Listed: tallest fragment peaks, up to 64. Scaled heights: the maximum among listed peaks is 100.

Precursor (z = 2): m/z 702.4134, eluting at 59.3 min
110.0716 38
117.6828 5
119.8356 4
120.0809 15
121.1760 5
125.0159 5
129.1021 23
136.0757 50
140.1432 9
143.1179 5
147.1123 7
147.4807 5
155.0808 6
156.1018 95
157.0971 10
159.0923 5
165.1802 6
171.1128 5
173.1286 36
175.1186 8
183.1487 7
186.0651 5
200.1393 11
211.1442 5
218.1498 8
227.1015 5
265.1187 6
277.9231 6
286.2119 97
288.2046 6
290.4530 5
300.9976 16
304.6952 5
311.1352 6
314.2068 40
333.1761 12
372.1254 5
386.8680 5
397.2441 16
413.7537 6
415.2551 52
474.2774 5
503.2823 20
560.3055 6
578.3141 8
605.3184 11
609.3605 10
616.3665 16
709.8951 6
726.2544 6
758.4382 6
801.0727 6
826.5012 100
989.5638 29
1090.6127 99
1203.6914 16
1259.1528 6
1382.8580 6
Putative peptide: K[Lactyl]LTYPLLGIDAK
Estimated probability: 75%
Competing matches: another sequence or form, probability 25%
Fragment assignments: {"129.1021": "y1-18", "136.0757": "immonium Y", "143.1179": "internal LG-28", "147.1123": "y1", "171.1128": "internal LG", "173.1286": "a1", "183.1487": "internal PL-28", "200.1393": "y2-18", "211.1442": "internal PL", "218.1498": "y2", "265.1187": "internal TY", "286.2119": "a2", "314.2068": "b2", "333.1761": "y3", "397.2441": "b3-18", "413.7537": "y8^2", "415.2551": "b3", "503.2823": "y5", "560.3055": "b4-18", "578.3141": "b4", "609.3605": "internal PLLGID", "616.3665": "y6", "826.5012": "y8", "989.5638": "y9", "1090.6127": "y10", "1203.6914": "y11"}

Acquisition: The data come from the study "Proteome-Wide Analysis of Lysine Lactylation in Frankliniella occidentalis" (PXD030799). The origin of the sample is Frankliniella sp. BIOUG14947-G11. Sample details: material: whole insect; extract: anti-lactyllysine immunoaffinity enrichment. The enzyme used for digestion was trypsin. Run on Q Exactive HF, fragmented with HCD.